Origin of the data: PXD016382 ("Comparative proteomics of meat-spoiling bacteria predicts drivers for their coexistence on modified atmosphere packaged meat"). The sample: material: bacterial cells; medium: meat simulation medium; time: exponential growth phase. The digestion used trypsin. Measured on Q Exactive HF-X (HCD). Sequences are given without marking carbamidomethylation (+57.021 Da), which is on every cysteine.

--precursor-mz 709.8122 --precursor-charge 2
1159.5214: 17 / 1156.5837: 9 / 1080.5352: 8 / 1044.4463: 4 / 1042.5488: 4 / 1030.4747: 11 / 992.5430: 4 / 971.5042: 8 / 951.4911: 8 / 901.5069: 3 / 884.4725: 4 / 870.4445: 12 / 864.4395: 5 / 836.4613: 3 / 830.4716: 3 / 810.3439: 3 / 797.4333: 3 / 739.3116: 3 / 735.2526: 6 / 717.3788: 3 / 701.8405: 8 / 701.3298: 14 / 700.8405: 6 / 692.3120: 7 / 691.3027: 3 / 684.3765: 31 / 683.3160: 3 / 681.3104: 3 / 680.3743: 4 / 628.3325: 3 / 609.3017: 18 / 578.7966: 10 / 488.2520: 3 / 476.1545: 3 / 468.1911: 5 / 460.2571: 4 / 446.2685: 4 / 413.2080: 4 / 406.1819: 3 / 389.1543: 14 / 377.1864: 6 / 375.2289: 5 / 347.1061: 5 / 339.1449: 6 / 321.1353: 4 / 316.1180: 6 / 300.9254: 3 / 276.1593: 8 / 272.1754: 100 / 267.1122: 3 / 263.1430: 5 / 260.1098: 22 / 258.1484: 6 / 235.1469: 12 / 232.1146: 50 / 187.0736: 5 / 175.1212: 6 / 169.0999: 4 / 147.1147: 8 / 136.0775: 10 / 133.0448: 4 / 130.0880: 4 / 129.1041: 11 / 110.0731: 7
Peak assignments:
- 133.0448: a1
- 175.1212: y1
- 187.0736: internal-GE
- 232.1146: a2
- 260.1098: b2
- 272.1754: y2
- 347.1061: internal-ECG
- 389.1543: b3
- 413.2080: internal-PVTD
- 476.1545: internal-ECGE
- 488.2520: y4
- 684.3765: y6
- 735.2526: b6
- 870.4445: y8
- 1030.4747: y9
- 1159.5214: y10
Peptide: CVECGEPVTDPR
Estimated probability: 99%
Molecular formula: C56H91N17O22S2
Intensity explained: 51%
Bonds covered: 7 of 11
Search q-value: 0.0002
Protein's organism: Carnobacterium maltaromaticum
Observed mass: 1417.610 Da
Stretches of unproven order: C1-V2, G5-E6, P7-V8, T9-D10